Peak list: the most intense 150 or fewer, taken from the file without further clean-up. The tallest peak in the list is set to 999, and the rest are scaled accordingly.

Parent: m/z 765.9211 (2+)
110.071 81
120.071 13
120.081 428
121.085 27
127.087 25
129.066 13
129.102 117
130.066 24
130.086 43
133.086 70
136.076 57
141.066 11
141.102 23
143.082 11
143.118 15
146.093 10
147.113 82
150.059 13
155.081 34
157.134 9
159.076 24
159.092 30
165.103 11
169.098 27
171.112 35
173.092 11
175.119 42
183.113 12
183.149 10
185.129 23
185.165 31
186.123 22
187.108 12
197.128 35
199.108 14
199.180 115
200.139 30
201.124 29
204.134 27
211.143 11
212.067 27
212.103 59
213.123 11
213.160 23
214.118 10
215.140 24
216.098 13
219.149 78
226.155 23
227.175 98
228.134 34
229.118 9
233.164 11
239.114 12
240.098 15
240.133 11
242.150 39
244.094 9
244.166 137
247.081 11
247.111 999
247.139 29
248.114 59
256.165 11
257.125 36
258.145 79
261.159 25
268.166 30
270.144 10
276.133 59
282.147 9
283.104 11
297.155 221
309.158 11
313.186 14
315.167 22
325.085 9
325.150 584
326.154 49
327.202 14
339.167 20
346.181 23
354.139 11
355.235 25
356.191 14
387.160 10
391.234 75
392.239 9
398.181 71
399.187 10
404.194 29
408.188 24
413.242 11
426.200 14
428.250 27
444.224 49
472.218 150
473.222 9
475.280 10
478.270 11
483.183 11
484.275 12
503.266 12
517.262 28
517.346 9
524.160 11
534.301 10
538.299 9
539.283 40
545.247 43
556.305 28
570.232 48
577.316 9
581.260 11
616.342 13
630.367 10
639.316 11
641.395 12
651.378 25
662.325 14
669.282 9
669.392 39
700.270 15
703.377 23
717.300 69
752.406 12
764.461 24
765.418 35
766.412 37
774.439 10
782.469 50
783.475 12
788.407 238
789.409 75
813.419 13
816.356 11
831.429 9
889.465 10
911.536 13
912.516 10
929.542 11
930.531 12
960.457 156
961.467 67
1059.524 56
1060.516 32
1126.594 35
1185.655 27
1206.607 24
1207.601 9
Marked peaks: imm. F 120.081 | imm. F M+1 121.085 | y1 150.059 | a2 199.180 | b2 227.175 | int GSL-H2O 240.133 | y2 247.111 | y2 M+1 248.114 | int GSL 258.145 | int GGSL 315.167 | y3 346.181 | b3 355.235 | int QQV 356.191 | int FQQ 404.194 | b6-H2O 538.299 | b6-NH3 539.283 | b6 556.305 | a7 641.395 | b7-H2O 651.378 | b7 669.392 | b8 782.469 | b8 M+1 783.475 | b9-H2O 911.536 | b9-NH3 912.516 | b9 929.542 | b11 1185.655
Suggested sequence: LLQGGSLLFQQVPM, high
Theoretical neutral mass: 1529.8276 Da
Precursor error: +0.0 ppm
Bonds covered: 9 of 13
Taxon: Taeniopygia guttata
Observed mass: 1529.828 Da
Peptide ends: one end was not made by the enzyme
Order taken from the database: G4-S6

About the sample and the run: This one is from Taeniopygia guttata. Sample details: run type: fraction series; extract: RIPA buffer protein extract, SDS-PAGE in-gel tryptic digest. Protein cleavage by trypsin. Instrument and fragmentation method: Q Exactive, HCD.